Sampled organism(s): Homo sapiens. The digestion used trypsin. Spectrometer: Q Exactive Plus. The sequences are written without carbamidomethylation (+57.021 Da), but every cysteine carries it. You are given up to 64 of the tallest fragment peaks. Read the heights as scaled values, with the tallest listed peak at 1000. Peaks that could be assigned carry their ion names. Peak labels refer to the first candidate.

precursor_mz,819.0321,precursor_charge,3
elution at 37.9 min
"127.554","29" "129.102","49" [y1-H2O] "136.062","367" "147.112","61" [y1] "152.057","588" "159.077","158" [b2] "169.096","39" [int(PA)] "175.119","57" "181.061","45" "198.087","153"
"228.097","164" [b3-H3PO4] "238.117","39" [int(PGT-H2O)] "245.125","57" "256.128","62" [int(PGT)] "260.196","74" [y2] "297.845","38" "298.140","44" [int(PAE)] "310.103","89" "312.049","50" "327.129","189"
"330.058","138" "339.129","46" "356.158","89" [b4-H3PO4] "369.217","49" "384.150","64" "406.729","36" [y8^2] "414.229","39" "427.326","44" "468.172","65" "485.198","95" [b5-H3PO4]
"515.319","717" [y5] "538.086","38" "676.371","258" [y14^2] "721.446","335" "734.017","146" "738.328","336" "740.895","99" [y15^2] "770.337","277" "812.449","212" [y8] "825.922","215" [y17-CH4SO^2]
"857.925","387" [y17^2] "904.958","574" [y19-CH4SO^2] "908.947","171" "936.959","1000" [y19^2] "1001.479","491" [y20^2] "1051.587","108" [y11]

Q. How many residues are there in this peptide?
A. 24 residues long.

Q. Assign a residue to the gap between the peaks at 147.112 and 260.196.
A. The separation is 113.084, consistent with leucine or isoleucine (L/I) at residue mass 113.084.

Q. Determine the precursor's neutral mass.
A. Take the m/z, subtract 1.00728, multiply what remains by 3, and you get 2454.074 Da.

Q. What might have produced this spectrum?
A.
  TGS[+79.9663]QEGTSM[+15.9949]EGSRPAAPAEPGTLK (0.85)
  T[+79.9663]GSQEGTSM[+15.9949]EGSRPAAPAEPGTLK (0.10)
Positional isomers that this scan does not fully resolve.

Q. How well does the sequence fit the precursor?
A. Taking 819.0317 as the calculated m/z, the error equals +0.4 ppm.

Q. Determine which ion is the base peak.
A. The ion y19^2 gives the peak at m/z 936.959; it corresponds to the last 19 residues (GTSMEGSRPAAPAEPGTLK), charge 2+.